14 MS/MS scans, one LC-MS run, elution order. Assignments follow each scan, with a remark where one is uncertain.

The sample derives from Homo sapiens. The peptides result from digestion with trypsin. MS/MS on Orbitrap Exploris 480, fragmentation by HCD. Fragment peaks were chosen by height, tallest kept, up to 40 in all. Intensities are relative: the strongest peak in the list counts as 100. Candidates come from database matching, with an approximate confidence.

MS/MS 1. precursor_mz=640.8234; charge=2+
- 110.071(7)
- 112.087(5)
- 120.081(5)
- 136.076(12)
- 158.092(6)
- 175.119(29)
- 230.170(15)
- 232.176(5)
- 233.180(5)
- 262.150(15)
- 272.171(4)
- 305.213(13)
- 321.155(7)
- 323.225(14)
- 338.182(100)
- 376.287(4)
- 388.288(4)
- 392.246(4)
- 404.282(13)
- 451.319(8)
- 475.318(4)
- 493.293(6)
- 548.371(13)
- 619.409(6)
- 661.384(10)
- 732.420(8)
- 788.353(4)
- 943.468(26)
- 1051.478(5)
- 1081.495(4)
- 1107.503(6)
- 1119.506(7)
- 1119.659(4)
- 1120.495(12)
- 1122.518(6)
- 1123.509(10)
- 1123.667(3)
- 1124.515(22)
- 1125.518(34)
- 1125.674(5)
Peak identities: y2 = 338.182 | y1 = 175.119 | b6 = 943.468 | tag ion = 305.213 | Imm-Y = 136.076 | y2-NH3 = 321.155 | y1-NH3 = 158.092 | b2 = 493.293 | Imm-F = 120.081 | Imm-R-NH3 = 112.087 | b1 = 392.246 | y6 = 788.353
Proposed peptide: (tmtpro)-STFSTN(deam)YR, confident, 98%
Elemental formula: C50[13C]7H86N12[15N]2O19 | Cleavages seen: 4 of 7 | Species: Homo sapiens

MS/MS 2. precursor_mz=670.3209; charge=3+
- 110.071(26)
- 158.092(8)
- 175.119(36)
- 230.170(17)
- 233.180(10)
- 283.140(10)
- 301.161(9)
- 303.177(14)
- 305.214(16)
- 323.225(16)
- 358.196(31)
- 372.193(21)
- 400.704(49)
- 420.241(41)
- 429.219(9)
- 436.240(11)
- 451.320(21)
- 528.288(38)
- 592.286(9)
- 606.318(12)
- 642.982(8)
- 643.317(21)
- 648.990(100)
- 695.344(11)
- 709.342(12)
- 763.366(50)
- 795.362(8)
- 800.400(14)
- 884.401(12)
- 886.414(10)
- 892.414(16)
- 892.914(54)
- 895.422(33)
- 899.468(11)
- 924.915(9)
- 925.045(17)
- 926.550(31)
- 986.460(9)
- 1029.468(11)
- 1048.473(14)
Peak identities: parent-CH4SO+++ = 648.990 | y15-CH4SO++ = 763.366 | b4++ = 400.704 | b1 = 420.241 | y6-CH4SO = 528.288 | y1 = 175.119 | Imm-H = 110.071 | b3++ = 372.193 | tag ion = 305.214 | b4 = 800.400 | y3 = 303.177 | b2 = 606.318 | b10++ = 709.342 | b5 = 899.468 | internal PGQ = 283.140 | y6 = 592.286 | y1-NH3 = 158.092 | y15++ = 795.362
Proposed peptide: (tmtpro)-DWHGVPGQVDAAM(ox)AGR + a sodium ion in place of a proton (+21.982 Da) (site open), fairly confident, 90%
Species: Homo sapiens

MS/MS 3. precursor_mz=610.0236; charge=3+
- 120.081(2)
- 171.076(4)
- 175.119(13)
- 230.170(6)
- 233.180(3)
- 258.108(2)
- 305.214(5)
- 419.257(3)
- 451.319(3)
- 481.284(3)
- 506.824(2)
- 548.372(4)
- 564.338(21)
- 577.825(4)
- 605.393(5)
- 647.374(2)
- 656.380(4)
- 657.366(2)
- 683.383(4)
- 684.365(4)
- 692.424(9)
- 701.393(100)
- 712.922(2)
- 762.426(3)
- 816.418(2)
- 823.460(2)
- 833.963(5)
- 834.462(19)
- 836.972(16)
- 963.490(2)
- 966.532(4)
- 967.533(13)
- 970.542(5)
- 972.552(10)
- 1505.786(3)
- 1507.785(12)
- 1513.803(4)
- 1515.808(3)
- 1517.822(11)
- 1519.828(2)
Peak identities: nothing assigned
Proposed peptide: no confident match

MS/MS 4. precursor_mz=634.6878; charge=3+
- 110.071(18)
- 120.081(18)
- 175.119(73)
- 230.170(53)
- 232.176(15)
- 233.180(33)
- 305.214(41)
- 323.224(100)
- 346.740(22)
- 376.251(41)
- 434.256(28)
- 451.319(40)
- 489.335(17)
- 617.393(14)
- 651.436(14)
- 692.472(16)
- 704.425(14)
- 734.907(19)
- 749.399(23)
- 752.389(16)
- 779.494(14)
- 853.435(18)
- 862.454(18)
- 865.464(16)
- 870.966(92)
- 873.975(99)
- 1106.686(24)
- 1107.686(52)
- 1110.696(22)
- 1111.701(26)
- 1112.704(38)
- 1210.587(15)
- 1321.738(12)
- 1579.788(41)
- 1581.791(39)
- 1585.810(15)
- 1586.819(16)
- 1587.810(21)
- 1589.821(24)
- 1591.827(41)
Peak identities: nothing assigned
Proposed peptide: unknown

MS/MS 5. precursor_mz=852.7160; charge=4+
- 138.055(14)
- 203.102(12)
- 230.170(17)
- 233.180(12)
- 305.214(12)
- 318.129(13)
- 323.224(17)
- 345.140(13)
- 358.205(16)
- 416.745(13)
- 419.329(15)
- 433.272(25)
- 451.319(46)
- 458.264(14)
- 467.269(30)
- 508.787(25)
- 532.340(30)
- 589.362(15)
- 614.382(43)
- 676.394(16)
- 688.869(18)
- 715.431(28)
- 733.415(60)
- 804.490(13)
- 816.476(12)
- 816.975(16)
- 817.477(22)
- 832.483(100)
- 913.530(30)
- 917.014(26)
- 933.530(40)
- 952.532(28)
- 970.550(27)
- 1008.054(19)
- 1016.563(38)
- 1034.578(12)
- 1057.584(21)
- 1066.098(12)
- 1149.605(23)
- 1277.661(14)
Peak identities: b6 = 832.483 | b5 = 733.415 | y1 = 451.319 | y2 = 614.382 | b7 = 933.530 | y13++ = 1016.563 | y5 = 913.530 | b2 = 532.340 | y3 = 715.431 | y12++ = 952.532 | y6 = 970.550 | y11++ = 917.014 | b1 = 433.272 | b9 = 1149.605 | y9++ isotope = 817.477 | y7 = 1057.584 | y13-NH3++ = 1008.054 | y9++ = 816.975 | b4 = 676.394 | b3 = 589.362 | b10 = 1277.661 | internal TTD = 318.129 | internal TDQ = 345.140 | a6 = 804.490 | b8 = 1034.578 | y14++ = 1066.098 | tag ion = 305.214 | internal TT = 203.102 | y4 = 816.476
Proposed peptide: (tmtpro)-QVGSGVTTDQVQAEAK(tmtpro)E(me)SGPTTYK(tmtpro), leaning, 70% / (tmtpro)-QVGSGVTTDQVQAE(me)AK(tmtpro)ESGPTTYK(tmtpro), doubtful, 20%
Same sequence; the site is what is uncertain.

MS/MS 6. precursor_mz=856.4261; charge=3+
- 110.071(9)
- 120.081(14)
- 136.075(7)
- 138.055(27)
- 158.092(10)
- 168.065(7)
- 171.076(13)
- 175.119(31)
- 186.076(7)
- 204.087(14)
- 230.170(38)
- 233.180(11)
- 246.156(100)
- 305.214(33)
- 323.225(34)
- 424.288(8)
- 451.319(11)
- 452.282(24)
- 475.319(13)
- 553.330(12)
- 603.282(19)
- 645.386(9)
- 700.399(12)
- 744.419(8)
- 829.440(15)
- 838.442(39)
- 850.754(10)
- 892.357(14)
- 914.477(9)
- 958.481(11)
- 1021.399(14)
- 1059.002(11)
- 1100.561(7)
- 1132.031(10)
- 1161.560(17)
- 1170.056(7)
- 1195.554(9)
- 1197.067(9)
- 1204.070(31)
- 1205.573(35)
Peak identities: y2 = 246.156 | tag ion = 305.214 | y1 = 175.119 | b1 = 452.282 | y5 = 603.282 | b14++ = 1161.560 | b4 = 829.440 | y7 = 892.357 | Imm-F = 120.081 | b3 = 700.399 | b2 = 553.330 | b5 = 958.481 | parent-NH3+++ = 850.754 | y1-NH3 = 158.092 | a1 = 424.288 | b7 = 1100.561
Proposed peptide: (tmtpro)-FTFEEAAK(tmtpro)E(me)C(cam)ENQDAR, leaning, 75%

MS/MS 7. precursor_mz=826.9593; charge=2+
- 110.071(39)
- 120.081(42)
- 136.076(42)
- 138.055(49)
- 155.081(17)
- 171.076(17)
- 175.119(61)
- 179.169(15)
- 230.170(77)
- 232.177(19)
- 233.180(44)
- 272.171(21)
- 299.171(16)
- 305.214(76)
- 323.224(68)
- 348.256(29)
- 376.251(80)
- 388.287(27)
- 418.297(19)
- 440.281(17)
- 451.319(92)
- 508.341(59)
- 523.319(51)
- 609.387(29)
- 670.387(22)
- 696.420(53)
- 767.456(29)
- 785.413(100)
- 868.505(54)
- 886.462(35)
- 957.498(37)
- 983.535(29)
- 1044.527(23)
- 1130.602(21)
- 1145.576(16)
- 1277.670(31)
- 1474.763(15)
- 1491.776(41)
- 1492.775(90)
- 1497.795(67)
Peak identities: b4 = 785.413 | y1 = 451.319 | b1 = 376.251 | tag ion = 305.214 | y2 = 508.341 | y6 = 868.505 | y4 = 696.420 | b2 = 523.319 | Imm-F = 120.081 | b6 = 957.498 | b5 = 886.462 | y9 = 1277.670 | y3 = 609.387 | y5 = 767.456 | y7 = 983.535 | a1 = 348.256 | b7 = 1044.527 | b3 = 670.387 | y8 = 1130.602 | b8 = 1145.576
Proposed peptide: (tmtpro)-AFFDTASTGK(tmtpro), confident, 99%
Elemental formula: C63[13C]14H119N13[15N]4O22 | Cleavages seen: 9 of 9 | Species: Homo sapiens | Cleavage: one end was not made by the enzyme

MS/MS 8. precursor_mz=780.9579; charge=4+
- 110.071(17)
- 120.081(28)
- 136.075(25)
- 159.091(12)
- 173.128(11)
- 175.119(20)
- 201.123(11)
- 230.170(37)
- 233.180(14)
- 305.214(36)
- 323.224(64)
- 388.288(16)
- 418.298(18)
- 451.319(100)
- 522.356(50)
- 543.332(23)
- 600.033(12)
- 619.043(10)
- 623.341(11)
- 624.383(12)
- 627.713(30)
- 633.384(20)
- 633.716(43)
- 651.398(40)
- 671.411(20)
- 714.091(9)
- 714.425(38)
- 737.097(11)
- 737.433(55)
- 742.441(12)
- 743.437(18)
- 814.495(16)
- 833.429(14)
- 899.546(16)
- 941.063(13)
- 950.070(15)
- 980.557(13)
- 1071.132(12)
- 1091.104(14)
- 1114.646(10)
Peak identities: nothing assigned
Proposed peptide: unassigned

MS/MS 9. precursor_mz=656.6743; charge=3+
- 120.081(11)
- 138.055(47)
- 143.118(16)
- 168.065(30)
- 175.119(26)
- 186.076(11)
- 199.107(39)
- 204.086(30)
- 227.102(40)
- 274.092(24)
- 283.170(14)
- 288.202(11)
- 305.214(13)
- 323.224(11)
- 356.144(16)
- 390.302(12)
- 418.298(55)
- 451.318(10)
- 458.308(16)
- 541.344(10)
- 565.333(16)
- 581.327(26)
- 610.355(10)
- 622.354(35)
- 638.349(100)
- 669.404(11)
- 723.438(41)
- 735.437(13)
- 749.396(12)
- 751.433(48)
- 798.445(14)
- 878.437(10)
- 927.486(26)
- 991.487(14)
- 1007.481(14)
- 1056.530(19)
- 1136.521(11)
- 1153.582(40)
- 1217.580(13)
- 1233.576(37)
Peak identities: b3 = 638.349 | b1 = 418.298 | b4 = 751.433 | a4 = 723.438 | y10-CH4SO = 1153.582 | y1 = 175.119 | b2 = 581.327 | y8-CH4SO = 927.486 | y9-CH4SO = 1056.530 | y4 = 458.308 | internal PEE = 356.144 | y8 = 991.487 | y7-CH4SO = 798.445 | tag ion = 305.214 | y10 = 1217.580 | a1 = 390.302 | y2 = 288.202 | y6-CH4SO = 669.404 | a3 = 610.355 | y5-CH4SO = 541.344
Proposed peptide: (tmtpro)-IM(diox)GIPEEEQM(ox)GLLR, fairly confident, 90%
Elemental formula: C77[13C]7H143N19[15N]2O28S2 | Cleavages seen: 8 of 13 | Species: Homo sapiens

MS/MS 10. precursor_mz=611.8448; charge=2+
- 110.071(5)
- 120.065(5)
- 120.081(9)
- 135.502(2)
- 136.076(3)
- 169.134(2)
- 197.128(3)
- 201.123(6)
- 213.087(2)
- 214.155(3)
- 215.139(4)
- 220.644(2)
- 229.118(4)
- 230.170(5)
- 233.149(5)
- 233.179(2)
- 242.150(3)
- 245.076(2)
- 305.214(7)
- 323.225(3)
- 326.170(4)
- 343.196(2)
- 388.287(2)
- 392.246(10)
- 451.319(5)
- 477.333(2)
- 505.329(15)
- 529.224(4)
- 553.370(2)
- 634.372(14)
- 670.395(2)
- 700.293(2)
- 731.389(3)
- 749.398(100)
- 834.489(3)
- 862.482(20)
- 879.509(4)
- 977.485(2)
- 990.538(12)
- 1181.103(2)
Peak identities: b4 = 749.398 | b5 = 862.482 | b2 = 505.329 | b3 = 634.372 | b6 = 990.538 | b1 = 392.246 | tag ion = 305.214 | internal DL-CO = 201.123 | y1 = 120.065 | y2 = 233.149 | internal DL = 229.118 | y2-H2O = 215.139 | b4-H2O = 731.389 | a5 = 834.489 | internal LQ = 242.150 | internal LQ-CO = 214.155 | internal ED = 245.076 | y3-H2O = 343.196 | a2 = 477.333
Proposed peptide: (tmtpro)-SLEDLQLT, confident, 99%
Elemental formula: C47[13C]7H92N10[15N]2O19 | Cleavages seen: 7 of 7 | Species: Homo sapiens | Cleavage: one end was not made by the enzyme

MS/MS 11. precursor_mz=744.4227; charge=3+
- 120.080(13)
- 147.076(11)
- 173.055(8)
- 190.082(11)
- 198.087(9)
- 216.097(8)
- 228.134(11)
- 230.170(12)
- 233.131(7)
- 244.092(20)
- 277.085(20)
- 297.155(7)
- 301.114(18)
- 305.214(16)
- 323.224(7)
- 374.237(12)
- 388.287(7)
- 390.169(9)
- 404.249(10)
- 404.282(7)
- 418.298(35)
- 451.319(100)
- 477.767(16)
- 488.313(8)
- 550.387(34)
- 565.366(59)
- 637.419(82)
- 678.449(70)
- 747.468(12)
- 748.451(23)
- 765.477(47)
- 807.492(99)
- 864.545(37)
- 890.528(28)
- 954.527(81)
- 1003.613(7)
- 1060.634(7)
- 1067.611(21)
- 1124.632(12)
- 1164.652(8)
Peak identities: y1 = 451.319 | b4 = 807.492 | y3 = 637.419 | b5 = 954.527 | b3 = 678.449 | b2 = 565.366 | y4 = 765.477 | y5 = 864.545 | b1 = 418.298 | y2 = 550.387 | b5-CH4SO = 890.528 | y4-NH3 = 748.451 | b6 = 1067.611 | internal N(deam)Q = 244.092 | internal EM(ox) = 277.085 | internal GN(deam)Q = 301.114 | tag ion = 305.214 | Imm-F = 120.080 | b7 = 1124.632 | y4-H2O = 747.468 | y4-H2O++ = 374.237 | internal QV = 228.134 | internal QS-H2O = 198.087 | internal LEM(ox) = 390.169 | internal QS = 216.097 | internal GN(deam) = 173.055 | y8 = 1164.652 | b7-CH4SO = 1060.634 | b6-CH4SO = 1003.613
Proposed peptide: (tmtpro)-LFLEM(ox)IGN(deam)QVQSVK(tmtpro), tentative, 60% / (tmtpro)-LFLEM(ox)IGNQ(deam)VQSVK(tmtpro), tentative, 40%
Same sequence; the site is what is uncertain.
Species: Homo sapiens

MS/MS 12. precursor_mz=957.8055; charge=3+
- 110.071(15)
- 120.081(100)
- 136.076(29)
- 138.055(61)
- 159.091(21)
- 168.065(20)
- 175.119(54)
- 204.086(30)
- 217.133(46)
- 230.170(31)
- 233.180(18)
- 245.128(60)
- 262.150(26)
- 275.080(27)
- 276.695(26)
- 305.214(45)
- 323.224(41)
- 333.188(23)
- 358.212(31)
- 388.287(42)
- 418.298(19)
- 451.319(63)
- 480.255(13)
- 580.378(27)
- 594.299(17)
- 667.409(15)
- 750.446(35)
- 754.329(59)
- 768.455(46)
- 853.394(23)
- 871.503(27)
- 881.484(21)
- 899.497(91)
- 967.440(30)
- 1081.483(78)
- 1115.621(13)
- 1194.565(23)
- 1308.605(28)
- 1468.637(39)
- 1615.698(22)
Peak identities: Imm-F = 120.081 | b5 = 899.497 | y9 = 1081.483 | internal PF = 245.128 | y6 = 754.329 | y1 = 175.119 | internal PF-CO = 217.133 | b4 = 768.455 | tag ion = 305.214 | y12 = 1468.637 | b4-H2O = 750.446 | internal PFL = 358.212 | y8 = 967.440 | y11 = 1308.605 | b2 = 580.378 | internal C(cam)N = 275.080 | a5 = 871.503 | y2 = 262.150 | y7 = 853.394 | y3 = 333.188 | y10 = 1194.565 | y13 = 1615.698 | b5-H2O = 881.484 | y5 = 594.299 | b3 = 667.409 | y4 = 480.255
Proposed peptide: K(tmtpro)FSTMPFLFC(cam)NINNVC(cam)NFASR, fairly confident, 95%
Elemental formula: C122[13C]7H196N32[15N]2O34S3 | Cleavages seen: 17 of 20 | Species: Homo sapiens

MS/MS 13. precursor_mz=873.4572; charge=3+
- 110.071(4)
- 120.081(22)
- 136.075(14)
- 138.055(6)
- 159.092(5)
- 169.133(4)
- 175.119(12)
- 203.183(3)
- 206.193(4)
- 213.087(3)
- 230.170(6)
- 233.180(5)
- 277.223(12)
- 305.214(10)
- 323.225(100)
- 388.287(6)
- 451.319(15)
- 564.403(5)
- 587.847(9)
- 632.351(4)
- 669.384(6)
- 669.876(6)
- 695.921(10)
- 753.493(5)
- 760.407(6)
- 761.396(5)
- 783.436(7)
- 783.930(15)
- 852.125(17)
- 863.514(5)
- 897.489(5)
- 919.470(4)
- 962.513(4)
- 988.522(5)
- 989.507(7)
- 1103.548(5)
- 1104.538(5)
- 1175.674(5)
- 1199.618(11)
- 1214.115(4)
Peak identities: Imm-F = 120.081 | parent-CH4SO+++ = 852.125 | Imm-Y = 136.075 | y1 = 175.119 | tag ion = 305.214 | b7++ = 587.847 | b10++ = 783.436 | y8-CH4SO = 989.507 | b8++ = 669.384 | y6-CH4SO = 761.396 | b12++ = 897.489 | b4-NH3 = 753.493 | b17-NH3++ = 1214.115
Proposed peptide: (tmtpro)-RPVLFQEYLDIDQM(ox)IFN(deam)R, tentative, 50% / (tmtpro)-RPVLFQEYLDIDQ(deam)M(ox)IFNR, doubtful, 10%
Same sequence; the site is what is uncertain.

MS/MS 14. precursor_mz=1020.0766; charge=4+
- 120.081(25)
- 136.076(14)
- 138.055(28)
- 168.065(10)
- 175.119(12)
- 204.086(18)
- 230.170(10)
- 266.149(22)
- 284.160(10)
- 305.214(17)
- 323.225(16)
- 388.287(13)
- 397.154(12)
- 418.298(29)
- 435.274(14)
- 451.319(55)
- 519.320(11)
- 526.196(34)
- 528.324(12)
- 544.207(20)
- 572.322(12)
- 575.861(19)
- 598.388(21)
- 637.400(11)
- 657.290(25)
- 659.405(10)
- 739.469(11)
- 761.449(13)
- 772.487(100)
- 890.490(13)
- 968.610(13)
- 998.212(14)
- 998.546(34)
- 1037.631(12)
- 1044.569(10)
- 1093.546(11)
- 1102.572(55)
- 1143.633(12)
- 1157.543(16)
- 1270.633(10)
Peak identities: b5 = 772.487 | y1 = 451.319 | y6 = 1102.572 | b1 = 418.298 | Imm-F = 120.081 | internal PVS-H2O = 266.149 | y2 = 598.388 | tag ion = 305.214 | Imm-Y = 136.076 | y3 = 761.449 | b7 = 968.610 | y4 = 890.490 | b8-H2O = 1037.631 | internal PVS = 284.160 | b4 = 659.405
Proposed peptide: (tmtpro)-LPSGLPVSLLTLYLDN(deam)NK(tmtpro)ISNIPDEYFK(tmtpro), doubtful, 30% / (tmtpro)-LPSGLPVSLLTLYLDNNK(tmtpro)ISN(deam)IPDEYFK(tmtpro), doubtful, 25% / (tmtpro)-LPSGLPVSLLTLYLDNN(deam)K(tmtpro)ISNIPDEYFK(tmtpro), doubtful, 25%
Same sequence; the site is what is uncertain.